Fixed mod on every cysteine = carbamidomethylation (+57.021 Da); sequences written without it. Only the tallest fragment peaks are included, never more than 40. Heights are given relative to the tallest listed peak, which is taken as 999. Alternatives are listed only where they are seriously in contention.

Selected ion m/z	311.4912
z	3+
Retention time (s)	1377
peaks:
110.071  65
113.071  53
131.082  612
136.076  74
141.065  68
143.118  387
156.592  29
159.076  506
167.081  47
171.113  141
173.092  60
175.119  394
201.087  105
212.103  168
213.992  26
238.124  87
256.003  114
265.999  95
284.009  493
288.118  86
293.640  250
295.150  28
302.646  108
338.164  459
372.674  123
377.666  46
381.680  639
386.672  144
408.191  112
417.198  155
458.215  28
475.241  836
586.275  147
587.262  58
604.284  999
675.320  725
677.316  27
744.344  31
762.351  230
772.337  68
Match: VASAEYHR (99%)
PTMs: none; Share of listed intensity explained: 86%; Bonds covered: 7 of 7; Protein: Mortality factor 4-like protein 2 (MORF4L2, Q15014); Position in protein: 278-285
Ions assigned:
| m/z | ion |
|---|---|
| 110.071 | imm(H) |
| 131.082 | int AS-CO |
| 136.076 | imm(Y) |
| 141.065 | int AS-H2O |
| 143.118 | a2 |
| 156.592 | y2(2+) |
| 159.076 | int AS |
| 171.113 | b2 |
| 173.092 | int AE-CO |
| 175.119 | y1 |
| 201.087 | int AE |
| 238.124 | y3(2+) |
| 288.118 | int SAE |
| 293.640 | y4-H2O(2+) |
| 295.150 | y2-NH3 |
| 302.646 | y4(2+) |
| 338.164 | y5(2+) |
| 372.674 | y6-H2O(2+) |
| 381.680 | y6(2+) |
| 408.191 | y7-H2O(2+) |
| 417.198 | y7(2+) |
| 458.215 | y3-NH3 |
| 475.241 | y3 |
| 586.275 | y4-H2O |
| 587.262 | y4-NH3 |
| 604.284 | y4 |
| 675.320 | y5 |
| 744.344 | y6-H2O |
| 762.351 | y6 |

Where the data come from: The sample analysed here came from Homo sapiens. Digest: trypsin. The peptide ions were fragmented by HCD.